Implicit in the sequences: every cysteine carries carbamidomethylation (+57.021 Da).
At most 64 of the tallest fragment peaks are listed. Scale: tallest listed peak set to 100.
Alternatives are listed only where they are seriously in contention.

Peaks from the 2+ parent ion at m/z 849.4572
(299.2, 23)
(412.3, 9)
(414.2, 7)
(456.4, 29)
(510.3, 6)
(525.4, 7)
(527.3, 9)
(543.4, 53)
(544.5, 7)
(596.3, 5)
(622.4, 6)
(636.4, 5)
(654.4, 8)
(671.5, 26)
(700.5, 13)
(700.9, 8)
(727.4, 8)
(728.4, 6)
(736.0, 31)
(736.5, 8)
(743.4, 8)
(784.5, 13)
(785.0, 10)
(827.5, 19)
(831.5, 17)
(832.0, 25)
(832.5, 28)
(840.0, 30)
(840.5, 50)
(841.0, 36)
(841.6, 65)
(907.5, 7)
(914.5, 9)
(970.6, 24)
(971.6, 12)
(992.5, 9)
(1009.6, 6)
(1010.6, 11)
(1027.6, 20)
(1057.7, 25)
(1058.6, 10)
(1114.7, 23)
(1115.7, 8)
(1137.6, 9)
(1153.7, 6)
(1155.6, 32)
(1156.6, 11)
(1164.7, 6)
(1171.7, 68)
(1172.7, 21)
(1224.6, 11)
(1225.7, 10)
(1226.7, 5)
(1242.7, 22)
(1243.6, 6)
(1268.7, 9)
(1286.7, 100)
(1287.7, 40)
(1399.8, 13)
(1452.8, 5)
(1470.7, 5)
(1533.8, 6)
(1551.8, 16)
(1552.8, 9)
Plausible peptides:
- INALDGGSEGLQSPIVK 99%
Chemical formula: C73H124N20O26
Mass error: +0.2 ppm
Measured neutral mass: 1696.900 Da
Order not fixed by the main ion series: I1-N2, P14-V16
Peak annotations:
  456.4 y4
  543.4 y5
  671.5 y6
  784.5 y7
  841.6 y8
  970.6 y9
  1057.7 y10
  1114.7 y11
  1171.7 y12
  1286.7 y13
  1399.8 y14
  1470.7 y15
  736.0 y15(2+)
  299.2 b3
  412.3 b4
  527.3 b5
  728.4 b8
  914.5 b10
  1027.6 b11
  1155.6 b12
  1242.7 b13
  1551.8 b16
  525.4 y5-H2O
  654.4 y6-NH3
  1153.7 y12-H2O
  1268.7 y13-H2O
  510.3 b5-NH3
  1009.6 b11-H2O
  1010.6 b11-NH3
  1137.6 b12-H2O
  1224.6 b13-H2O
  1533.8 b16-H2O
  700.5 y14(2+) or a8
  840.5 parent-H2O(2+)
  544.5 y5 iso1
  971.6 y9 iso1
  1058.6 y10 iso1
  1115.7 y11 iso1
  1156.6 b12 iso1
  1172.7 y12 iso1
  1243.6 b13 iso1
  1287.7 y13 iso1
  1552.8 b16 iso1

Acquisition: Organism(s): Acidithiobacillus caldus. Part of a biomining project studying planktonic and mineral-attached (biofilm) cells of acidophilic bacteria during chalcopyrite bioleaching, alone or in combinations and inoculation orders. This dataset holds proteomes of planktonic Acidithiobacillus caldus cells. Recorded for this sample: material: planktonic cells. Proteolytic enzyme: trypsin. Spectra from LTQ Orbitrap Elite. Expect fragment mass errors of up to 0.5 m/z.